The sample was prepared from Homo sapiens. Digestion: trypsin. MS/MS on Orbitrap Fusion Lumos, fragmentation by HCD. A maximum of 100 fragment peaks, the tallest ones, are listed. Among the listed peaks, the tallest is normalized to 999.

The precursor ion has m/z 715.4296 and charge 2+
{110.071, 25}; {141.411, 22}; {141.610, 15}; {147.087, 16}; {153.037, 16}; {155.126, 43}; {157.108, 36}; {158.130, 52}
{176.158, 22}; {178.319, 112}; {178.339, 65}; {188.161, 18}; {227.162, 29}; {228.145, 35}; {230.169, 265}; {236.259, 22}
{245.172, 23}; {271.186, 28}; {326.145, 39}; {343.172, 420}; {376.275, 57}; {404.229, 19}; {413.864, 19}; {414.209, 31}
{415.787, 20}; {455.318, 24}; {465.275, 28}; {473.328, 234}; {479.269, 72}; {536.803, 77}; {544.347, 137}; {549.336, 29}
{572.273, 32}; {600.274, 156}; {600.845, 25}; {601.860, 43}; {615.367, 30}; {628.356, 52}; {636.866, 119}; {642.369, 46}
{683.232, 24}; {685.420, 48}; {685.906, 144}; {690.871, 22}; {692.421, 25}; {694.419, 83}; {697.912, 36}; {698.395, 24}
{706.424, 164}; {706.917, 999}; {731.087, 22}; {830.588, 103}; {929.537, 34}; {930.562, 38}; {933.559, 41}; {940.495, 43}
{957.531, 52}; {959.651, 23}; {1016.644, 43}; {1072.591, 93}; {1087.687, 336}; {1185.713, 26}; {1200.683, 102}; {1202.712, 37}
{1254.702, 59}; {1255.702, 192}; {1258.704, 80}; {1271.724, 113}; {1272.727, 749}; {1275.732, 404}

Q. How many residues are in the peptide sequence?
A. It has 9 residues.

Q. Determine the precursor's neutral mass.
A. First m/z − 1.00728, then × 2: 1428.845 Da.

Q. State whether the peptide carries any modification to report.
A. Yep: a TMT 6/10/11-plex tag on K7 and a TMT 6/10/11-plex tag on K9.

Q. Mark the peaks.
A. [(376.275, "y1 +K[TMT6plex]"), (473.328, "y2 +P"), (830.588, "y3 +K[TMT6plex]"), (1016.644, "y5 +GE"), (1087.687, "y6 +A"), (544.347, "y6++"), (1202.712, "y7 +D"), (601.860, "y7++"), (228.145, "b2 +RA"), (343.172, "b3 +D"), (414.209, "b4 +A"), (600.274, "b6 +GE"), (957.531, "b7 +K[TMT6plex]"), (479.269, "b7++"), (455.318, "y2-H2O"), (326.145, "b3-NH3"), (940.495, "b7-NH3"), (929.537, "a7"), (706.424, "precursor-H2O++"), (706.917, "precursor-NH3++"), (615.367, "internal AGEK[TMT6plex]"), (230.169, "cleaved tag")]

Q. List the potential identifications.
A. RADAGEK[TMT6plex]PK[TMT6plex] [99%]

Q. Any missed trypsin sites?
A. Yes; the enzyme missed 1, after R1.

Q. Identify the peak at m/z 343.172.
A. That peak, m/z 343.172, is b3: the first 3 residues (RAD), charge 1+.

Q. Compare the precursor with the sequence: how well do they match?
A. The error is -0.6 ppm relative to the theoretical m/z of 715.4300.

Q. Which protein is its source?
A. Glutamine--tRNA ligase (QARS1, P47897), residues 667 to 675.